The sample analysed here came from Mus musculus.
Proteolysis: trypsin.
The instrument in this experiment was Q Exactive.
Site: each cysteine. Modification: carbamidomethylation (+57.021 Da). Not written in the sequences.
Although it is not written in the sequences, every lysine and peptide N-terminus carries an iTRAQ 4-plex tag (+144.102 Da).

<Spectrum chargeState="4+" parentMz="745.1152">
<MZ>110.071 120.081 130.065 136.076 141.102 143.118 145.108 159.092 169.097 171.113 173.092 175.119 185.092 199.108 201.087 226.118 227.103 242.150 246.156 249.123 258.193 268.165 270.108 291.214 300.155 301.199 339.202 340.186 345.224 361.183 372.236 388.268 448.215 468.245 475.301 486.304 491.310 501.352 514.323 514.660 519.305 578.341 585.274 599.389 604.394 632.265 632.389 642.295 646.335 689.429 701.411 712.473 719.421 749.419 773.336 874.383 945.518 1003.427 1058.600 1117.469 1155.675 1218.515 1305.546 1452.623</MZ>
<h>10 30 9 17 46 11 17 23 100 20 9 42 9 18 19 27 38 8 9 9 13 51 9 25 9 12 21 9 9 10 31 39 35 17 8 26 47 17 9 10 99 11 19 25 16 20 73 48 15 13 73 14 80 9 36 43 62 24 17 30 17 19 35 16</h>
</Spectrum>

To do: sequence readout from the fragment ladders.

Precursor m/z = 745.1152, charge = 4+, neutral mass = 2976.432 Da.

Beginning at water plus a proton (19.018), read the y ions from the C-terminus:
y1 175.119: +156.101 = R
y? 361.183: +186.064 = a gap (could be W, or A + D, or E + G, in either order)
y? 448.215: +87.032 = S
y? 585.274: +137.059 = H
y? 642.295: +57.021 = G
y? 773.336: +131.041 = M
y? 874.383: +101.047 = T
y? 1003.427: +129.044 = E
y? 1117.469: +114.042 = N
y? 1218.515: +101.046 = T
y? 1305.546: +87.031 = S
y? 1452.623: +147.077 = F
Subtract the last y ion from the whole peptide (MH+): 1524.82 = residues not identified by this step

From the N-terminus, the b series, with one proton (1.007) as its origin:
b1 258.193: +257.186 = L/I with the terminal +144.10
b2 372.236: +114.043 = N
b3 519.305: +147.069 = F
b4 632.389: +113.084 = L/I
b5 719.421: +87.032 = S
b7 945.518: +226.097 = a gap (could be E + P, in either order)
b8 1058.600: +113.082 = L/I

The complement of y 1452.623 lies 467.22 from b 1058.600: residues not identified by this step

That gives LNFLS(226.097 Da)L(467.22 Da)FSTNETMGHS(186.064 Da)R; these steps do not settle the rest. Leu and Ile weigh the same, so both are written L.

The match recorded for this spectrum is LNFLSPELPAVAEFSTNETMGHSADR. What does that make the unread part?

The gap of 226.097 is PE, calculated 226.095.
The gap of 467.22 is PAVAE, calculated 467.238.
The gap of 186.064 is AD, calculated 186.064.
Its calculated mass is 2976.441 Da, and the precursor gives 2976.432.

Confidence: 99%
Peak assignments:
169.097	PA internal
519.305	b3
719.421	b5
701.411	b5-H2O
632.389	b4
945.518	b7
268.165	PAV internal
642.295	y6
491.310	a3
141.102	PA-CO internal
874.383	y8
175.119	y1
227.103	PE internal
773.336	y7
1305.546	y12
448.215	y4
372.236	b2
120.081	imm F
1117.469	y10
1003.427	y9
339.202	PAVA internal
171.113	AV internal
1218.515	y11
585.274	y5
201.087	AE internal
199.108	PE-CO internal
145.108	intact tag
1058.600	b8
468.245	PAVAE internal
604.394	a4
1452.623	y13
258.193	b1
143.118	AV-CO internal
110.071	imm H
361.183	y3
300.155	VAE internal
340.186	PEL internal
173.092	AE-CO internal
185.092	SP internal
242.150	AVA internal